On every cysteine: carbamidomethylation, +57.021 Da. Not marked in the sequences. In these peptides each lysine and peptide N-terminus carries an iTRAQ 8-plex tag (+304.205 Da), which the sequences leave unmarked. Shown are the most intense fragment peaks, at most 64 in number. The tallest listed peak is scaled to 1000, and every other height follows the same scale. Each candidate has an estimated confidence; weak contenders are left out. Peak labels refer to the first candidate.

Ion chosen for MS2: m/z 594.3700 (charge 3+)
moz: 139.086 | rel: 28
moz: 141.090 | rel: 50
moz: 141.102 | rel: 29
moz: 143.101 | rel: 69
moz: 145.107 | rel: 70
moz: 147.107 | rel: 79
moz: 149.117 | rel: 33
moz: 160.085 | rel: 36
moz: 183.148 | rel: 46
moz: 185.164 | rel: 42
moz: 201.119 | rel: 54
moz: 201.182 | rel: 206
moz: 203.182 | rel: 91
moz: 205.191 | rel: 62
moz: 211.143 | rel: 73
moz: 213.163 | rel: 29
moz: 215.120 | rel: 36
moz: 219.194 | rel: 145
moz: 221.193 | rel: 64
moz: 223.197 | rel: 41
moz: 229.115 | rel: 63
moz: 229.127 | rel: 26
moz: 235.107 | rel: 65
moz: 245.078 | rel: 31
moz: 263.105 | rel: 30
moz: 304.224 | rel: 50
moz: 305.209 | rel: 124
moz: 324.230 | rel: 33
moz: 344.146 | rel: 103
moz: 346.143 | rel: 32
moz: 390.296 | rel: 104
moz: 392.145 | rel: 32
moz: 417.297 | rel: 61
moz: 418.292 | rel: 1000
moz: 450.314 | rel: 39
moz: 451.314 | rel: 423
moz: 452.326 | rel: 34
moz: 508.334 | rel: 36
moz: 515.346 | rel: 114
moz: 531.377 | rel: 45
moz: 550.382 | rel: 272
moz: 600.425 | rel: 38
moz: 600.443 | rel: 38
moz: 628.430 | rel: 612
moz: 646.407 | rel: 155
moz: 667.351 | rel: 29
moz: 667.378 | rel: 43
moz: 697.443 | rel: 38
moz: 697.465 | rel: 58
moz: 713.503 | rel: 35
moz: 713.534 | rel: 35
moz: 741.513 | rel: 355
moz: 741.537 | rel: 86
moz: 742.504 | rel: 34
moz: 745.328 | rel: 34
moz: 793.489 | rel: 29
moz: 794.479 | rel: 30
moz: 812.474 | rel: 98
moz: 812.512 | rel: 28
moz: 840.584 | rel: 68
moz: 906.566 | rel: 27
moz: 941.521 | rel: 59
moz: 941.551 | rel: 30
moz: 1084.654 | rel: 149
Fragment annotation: 183.148 is int. PL-CO | 211.143 is int. PL | 229.115 is int. VE | 245.078 is int. ED | 305.209 is cleaved tag | 344.146 is int. VED | 390.296 is a1 | 392.145 is int. EDF | 418.292 is b1 | 451.314 is y1 | 515.346 is b2 | 550.382 is y2 | 600.443 is a3 | 628.430 is b3 | 697.443 is y3 | 741.513 is b4 | 794.479 is y4-H2O | 812.474 is y4 | 840.584 is b5 | 941.521 is y5 | 1084.654 is b7
Interpretation: LPLIVEDFVK
Confidence: 99%
Not ruled out: nothing close
Mods: only the fixed ones
Elemental formula: C71[13C]14H141N17[15N]2O21
Precursor mass error: -4.4 ppm
Explained intensity: 63%
Bond coverage: 9 of 9
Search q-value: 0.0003
Precursor neutral mass: 1780.088 Da

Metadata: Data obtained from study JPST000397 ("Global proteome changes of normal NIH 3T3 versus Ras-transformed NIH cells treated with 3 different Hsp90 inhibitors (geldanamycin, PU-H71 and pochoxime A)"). Organism of origin: Mus musculus. Sample conditions: material: cultured fibroblast cells; time: 24 h treatment; medium: DMEM with 10% fetal bovine serum; mixed in run: normal NIH-3T3 and Ras-transformed NIH-3T3 cells treated with vehicle (DMSO), geldanamycin, PU-H71 or pochoxime A. Digestion: trypsin. The mass spectrometer was TripleTOF 5600.